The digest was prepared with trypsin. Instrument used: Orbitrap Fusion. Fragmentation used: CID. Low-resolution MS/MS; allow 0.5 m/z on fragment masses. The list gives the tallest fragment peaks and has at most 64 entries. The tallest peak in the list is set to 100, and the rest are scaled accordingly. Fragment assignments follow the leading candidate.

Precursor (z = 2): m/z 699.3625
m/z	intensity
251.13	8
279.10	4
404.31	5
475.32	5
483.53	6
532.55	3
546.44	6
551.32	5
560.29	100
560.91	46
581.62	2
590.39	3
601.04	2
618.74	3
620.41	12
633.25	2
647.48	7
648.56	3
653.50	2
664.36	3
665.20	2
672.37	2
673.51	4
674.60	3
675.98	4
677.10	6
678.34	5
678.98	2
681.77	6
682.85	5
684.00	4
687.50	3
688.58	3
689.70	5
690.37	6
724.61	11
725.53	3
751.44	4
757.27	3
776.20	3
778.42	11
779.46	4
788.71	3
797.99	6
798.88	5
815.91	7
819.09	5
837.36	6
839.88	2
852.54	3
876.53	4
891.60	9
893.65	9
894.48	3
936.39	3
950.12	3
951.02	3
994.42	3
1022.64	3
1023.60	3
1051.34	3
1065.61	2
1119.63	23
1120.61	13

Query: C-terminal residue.
Lysine, K.

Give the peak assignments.
404.31 → y4
475.32 → y5 +A
546.44 → y6 +A
647.48 → y7 +T
778.42 → y8 +M
891.60 → y9 +L
1022.64 → y10 +M
1119.63 → y11 +P
560.29 → y11^2
620.41 → b5
751.44 → b6 +M
852.54 → b7 +T
251.13 → a2
1023.60 → a10
648.56 → y7 iso1
779.46 → y8 iso1
1120.61 → y11 iso1

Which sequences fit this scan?
FMPMLMTAAGTVK, 99%

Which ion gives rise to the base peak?
Peak at m/z 560.29, assigned y11^2: the last 11 residues (PMLMTAAGTVK), charge 2+.